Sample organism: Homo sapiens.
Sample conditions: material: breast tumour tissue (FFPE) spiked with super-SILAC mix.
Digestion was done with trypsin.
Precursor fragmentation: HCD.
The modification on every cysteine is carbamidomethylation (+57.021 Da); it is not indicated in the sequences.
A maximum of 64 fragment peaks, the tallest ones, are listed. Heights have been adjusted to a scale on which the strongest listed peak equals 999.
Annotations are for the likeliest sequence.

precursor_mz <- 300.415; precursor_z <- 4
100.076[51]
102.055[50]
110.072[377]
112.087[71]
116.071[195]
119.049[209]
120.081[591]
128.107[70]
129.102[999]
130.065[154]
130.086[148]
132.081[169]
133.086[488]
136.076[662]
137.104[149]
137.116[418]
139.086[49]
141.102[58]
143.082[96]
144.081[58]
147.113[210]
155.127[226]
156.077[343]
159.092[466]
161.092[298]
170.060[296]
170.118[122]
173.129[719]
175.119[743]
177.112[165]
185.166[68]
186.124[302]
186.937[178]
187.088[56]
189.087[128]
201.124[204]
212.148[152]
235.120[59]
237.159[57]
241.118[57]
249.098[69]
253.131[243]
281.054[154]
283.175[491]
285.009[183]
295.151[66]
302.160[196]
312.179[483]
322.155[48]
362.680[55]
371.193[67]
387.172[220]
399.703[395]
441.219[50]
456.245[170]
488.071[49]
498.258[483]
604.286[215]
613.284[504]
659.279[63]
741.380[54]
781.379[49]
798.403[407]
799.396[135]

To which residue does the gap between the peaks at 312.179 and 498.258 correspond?
With a residue mass of 186.079, tryptophan (W) matches the gap of 186.079.

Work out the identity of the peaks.
- 175.119: y1
- 312.179: y2
- 498.258: y3
- 613.284: y4
- 741.380: y5
- 371.193: y5^2
- 798.403: y6
- 399.703: y6^2
- 456.245: y7^2
- 201.124: b2
- 295.151: y2-NH3
- 241.118: y3-NH3^2
- 362.680: y5-NH3^2
- 781.379: y6-NH3
- 173.129: a2
- 110.072: H immonium
- 112.087: R-NH3 immonium
- 159.092: W immonium

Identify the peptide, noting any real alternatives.
VTSLGKDWHR, near certain

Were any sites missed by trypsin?
missed=1; after K6.

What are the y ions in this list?
y1, y2, y3, y4, y5, y6 and y7.